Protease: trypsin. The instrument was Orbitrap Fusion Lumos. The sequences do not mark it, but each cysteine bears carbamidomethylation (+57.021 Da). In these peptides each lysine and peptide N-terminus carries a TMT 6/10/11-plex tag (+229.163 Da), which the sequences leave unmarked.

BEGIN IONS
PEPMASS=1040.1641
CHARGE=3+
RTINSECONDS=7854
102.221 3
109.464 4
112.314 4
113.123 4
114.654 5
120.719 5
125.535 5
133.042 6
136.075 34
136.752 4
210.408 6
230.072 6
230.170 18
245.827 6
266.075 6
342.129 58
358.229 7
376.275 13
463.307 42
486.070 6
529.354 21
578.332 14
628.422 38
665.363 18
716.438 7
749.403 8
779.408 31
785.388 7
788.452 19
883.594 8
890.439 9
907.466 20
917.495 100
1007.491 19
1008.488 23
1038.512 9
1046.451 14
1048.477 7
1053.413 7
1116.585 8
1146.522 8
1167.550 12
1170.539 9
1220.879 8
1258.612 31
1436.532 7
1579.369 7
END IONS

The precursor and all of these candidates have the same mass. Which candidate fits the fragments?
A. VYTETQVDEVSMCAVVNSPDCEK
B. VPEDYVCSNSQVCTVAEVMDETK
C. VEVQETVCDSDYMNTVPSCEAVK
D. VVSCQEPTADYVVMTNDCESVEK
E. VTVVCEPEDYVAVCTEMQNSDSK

E, VTVVCEPEDYVAVCTEMQNSDSK. b and y ions matched to peaks: 1 for A, 1 for B, 1 for C, 1 for D and 13 for E.

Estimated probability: 99%
Identified fragments:
376.275 → y1 +K
463.307 → y2 +S
578.332 → y3 +D
665.363 → y4 +S
779.408 → y5 +N
907.466 → y6 +Q
1038.512 → y7 +M
1167.550 → y8 +E
529.354 → b3 +VTV
628.422 → b4 +V
788.452 → b5 +C
917.495 → b6 +E
1258.612 → b9 +PED
890.439 → y6-NH3
342.129 → internal PED
133.042 → immonium C(cam)
136.075 → immonium Y
230.170 → whole tag